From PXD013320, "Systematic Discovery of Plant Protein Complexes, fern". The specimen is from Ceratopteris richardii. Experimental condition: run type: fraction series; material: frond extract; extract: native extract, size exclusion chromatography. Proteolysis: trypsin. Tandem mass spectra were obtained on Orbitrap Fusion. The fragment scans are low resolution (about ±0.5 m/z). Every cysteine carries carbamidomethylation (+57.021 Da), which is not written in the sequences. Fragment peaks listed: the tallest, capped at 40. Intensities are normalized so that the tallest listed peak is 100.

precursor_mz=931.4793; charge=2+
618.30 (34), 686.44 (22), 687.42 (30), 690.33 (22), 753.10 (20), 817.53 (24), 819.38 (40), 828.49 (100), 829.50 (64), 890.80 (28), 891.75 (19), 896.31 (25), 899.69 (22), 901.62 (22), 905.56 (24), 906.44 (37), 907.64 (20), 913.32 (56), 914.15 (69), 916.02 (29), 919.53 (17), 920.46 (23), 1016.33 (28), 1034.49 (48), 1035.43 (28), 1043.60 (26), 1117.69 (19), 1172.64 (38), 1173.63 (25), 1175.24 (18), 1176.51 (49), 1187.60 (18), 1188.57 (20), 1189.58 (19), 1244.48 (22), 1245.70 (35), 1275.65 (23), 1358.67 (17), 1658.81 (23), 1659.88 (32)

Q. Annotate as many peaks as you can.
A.
mz,ion
618.30,y(6)
828.49,y(8) +PL
1043.60,y(10) +SQ
1172.64,y(11) +E
1358.67,y(12) +W
817.53,y(14)^2 +QF
690.33,b(5)
819.38,b(6) +E
906.44,b(7) +S
1034.49,b(8) +Q
1244.48,b(10) +PL
1658.81,b(14)
829.50,y(8) isotope
907.64,b(7) isotope
1035.43,b(8) isotope
1173.63,y(11) isotope

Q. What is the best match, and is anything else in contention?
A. DIQFWESQPLGPFLGK - high, 99%

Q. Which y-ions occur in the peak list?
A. y6, y8, y10, y11, y12 and y14.

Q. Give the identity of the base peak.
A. It is y(8) at m/z 828.49: the last 8 residues (PLGPFLGK), charge 1+.

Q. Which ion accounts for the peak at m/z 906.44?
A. m/z 906.44 corresponds to b(7), i.e. the first 7 residues (DIQFWES), charge 1+.